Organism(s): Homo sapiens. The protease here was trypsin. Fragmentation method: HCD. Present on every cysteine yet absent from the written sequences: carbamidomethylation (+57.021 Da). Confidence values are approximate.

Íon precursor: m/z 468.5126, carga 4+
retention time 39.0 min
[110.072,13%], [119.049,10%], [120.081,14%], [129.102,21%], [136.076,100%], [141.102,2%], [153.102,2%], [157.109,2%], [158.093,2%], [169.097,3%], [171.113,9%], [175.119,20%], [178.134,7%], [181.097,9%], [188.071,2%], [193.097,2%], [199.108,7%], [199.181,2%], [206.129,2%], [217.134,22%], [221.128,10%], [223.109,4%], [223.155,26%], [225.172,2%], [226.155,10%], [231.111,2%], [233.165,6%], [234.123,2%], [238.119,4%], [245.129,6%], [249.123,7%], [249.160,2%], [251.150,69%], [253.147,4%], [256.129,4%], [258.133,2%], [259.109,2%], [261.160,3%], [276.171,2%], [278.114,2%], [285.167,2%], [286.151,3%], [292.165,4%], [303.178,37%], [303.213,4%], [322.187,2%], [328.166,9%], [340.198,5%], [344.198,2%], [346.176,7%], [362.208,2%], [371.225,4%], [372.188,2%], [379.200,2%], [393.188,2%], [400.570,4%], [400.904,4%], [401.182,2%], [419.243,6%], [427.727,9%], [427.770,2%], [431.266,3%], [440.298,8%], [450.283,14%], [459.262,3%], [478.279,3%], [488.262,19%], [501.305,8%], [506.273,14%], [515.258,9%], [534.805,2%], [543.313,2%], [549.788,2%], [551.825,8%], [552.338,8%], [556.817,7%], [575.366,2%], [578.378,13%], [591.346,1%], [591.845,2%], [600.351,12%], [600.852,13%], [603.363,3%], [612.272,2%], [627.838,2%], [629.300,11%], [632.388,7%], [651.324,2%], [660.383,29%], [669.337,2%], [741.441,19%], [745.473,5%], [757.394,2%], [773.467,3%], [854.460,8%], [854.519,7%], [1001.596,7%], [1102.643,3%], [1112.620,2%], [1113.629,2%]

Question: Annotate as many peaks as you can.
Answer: 120.081 is immonium F, 136.076 is immonium Y, 157.109 is y1-H2O, 158.093 is y1-NH3, 175.119 is y1, 258.133 is y4²⁺, 278.114 is int GYG, 285.167 is y2-H2O, 286.151 is y2-NH3, 303.178 is y2, 340.198 is int PKN, 379.200 is y6²⁺, 401.182 is y3-NH3, 427.727 is y7²⁺, 440.298 is b4, 515.258 is y4, 549.788 is y9²⁺, 575.366 is a5, 603.363 is b5, 612.272 is y5-NH3, 629.300 is y5, 632.388 is a6, 660.383 is b6, 745.473 is a7, 757.394 is y6, 773.467 is b7

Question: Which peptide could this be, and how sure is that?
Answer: RIIGYGLPFPKNPDQR (confident)

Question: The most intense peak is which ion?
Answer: That peak, m/z 136.076, is immonium Y: the immonium ion of tyrosine.

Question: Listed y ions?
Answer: y1, y2, y4, y5, y6, y7 and y9.

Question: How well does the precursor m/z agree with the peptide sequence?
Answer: 0.0 ppm, based on a calculated m/z of 468.5126.